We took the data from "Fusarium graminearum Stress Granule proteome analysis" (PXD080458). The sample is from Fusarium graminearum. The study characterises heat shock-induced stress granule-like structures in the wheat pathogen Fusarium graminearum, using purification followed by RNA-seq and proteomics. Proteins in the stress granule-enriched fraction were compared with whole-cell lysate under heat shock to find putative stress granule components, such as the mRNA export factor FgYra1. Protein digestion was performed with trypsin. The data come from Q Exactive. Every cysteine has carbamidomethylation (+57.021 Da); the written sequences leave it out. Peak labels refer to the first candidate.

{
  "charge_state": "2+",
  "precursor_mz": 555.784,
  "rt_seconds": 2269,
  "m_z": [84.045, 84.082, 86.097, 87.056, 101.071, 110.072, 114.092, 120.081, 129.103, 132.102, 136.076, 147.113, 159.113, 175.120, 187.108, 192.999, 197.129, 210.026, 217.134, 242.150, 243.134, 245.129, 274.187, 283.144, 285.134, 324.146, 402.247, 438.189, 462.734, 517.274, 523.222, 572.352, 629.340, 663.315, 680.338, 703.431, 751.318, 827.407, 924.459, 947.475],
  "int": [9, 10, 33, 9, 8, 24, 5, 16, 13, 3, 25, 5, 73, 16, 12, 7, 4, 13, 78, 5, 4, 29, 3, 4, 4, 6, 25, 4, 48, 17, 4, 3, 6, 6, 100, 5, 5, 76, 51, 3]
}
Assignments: 175.12 is y1 | 274.19 is y2 | 402.25 is y3 | 517.27 is y4 | 680.34 is y5 | 827.41 is y6 | 924.46 is y7 | 462.73 is y7++ | 187.11 is b2 | 663.32 is y5-NH3 | 159.11 is a2 | 197.13 is int VP | 217.13 is int PF-CO | 245.13 is int PF | 523.22 is int PFYD | 84.05 is imm(Q-NH3) | 101.07 is imm(Q) | 120.08 is imm(F) | 136.08 is imm(Y)
Match: SVPFYDQVR, 0.99
Calculated mass: 1109.5506 Da; Share of listed intensity explained: 78%; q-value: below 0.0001; From protein: nitric oxide dioxygenase (FUG_LOCUS541851, A0A2H3HQ87); Location: 317-325; Order not shown by the fragments: S1-V2